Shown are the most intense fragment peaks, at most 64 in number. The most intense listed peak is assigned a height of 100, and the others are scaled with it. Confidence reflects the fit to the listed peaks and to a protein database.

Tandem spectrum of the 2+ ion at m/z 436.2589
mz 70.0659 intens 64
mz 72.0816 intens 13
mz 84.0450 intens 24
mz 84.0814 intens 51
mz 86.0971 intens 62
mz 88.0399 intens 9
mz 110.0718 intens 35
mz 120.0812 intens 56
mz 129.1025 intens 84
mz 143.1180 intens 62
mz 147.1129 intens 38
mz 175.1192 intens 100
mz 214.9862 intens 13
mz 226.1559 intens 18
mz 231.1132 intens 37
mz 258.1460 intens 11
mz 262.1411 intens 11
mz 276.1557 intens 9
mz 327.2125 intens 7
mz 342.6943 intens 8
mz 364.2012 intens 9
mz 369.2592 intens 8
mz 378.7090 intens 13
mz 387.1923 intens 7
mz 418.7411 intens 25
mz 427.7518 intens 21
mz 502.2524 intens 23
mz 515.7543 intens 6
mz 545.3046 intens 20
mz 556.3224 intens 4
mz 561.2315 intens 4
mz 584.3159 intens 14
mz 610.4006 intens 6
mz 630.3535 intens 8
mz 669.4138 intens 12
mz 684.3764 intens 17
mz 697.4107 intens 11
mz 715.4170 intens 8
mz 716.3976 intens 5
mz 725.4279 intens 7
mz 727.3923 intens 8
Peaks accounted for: 175.12: y1 +R, 545.30: y4 +EQL, 327.21: b3 +GLR, 584.32: b5 +EQ, 684.38: y5-NH3, 342.69: y5-NH3 2+, 143.12: a2, 556.32: a5, 84.05: imm(E-H2O), 86.10: imm(L/I)
Top candidate: GLREQLR [weak, 60%] or something else [weak, 40%]

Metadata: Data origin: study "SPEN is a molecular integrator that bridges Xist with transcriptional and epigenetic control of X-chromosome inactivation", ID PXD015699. The sample was prepared from Mus musculus. Sample conditions: material: nuclear extract; extract: GFP-trap immunoprecipitate. The proteins underwent trypsin digestion. Acquisition details: instrument Q Exactive HF-X, fragmentation HCD.